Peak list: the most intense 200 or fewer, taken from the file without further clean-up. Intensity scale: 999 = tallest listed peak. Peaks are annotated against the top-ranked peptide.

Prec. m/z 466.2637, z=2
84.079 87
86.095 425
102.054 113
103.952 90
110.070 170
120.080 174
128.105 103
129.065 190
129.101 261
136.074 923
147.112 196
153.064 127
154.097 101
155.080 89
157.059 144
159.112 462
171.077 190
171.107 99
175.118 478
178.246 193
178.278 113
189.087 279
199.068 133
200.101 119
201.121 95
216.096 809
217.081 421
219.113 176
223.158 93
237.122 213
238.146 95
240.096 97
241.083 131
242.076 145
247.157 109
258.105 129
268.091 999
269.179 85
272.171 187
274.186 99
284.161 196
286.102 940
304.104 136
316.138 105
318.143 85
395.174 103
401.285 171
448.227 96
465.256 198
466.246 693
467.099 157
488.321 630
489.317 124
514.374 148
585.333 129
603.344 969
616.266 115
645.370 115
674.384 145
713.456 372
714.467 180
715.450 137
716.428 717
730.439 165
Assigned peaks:
mz,ion
175.118,y1 +R
274.186,y2 +V
488.321,y4 +TL
603.344,y5 +D
716.428,y6 +I
216.096,b2 +TN
585.333,y5-H2O
199.068,b2-NH3
86.095,L/I immonium
Sequence: TNIDTLVR
Chance of being right: 0.98
PTMs: none | Formula: C39H70N12O14 | Calculated monoisotopic mass: 930.5134 Da | Intensity explained: 27% | Cleavages seen: 5 of 7 | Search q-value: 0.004 | Measured neutral mass: 930.513 Da | Residues whose order the peaks leave open: T1-N2, T5-L6

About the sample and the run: The sample: organism: Saccharomyces cerevisiae. The enzyme used for digestion was trypsin. The technique used to fragment the peptides was HCD.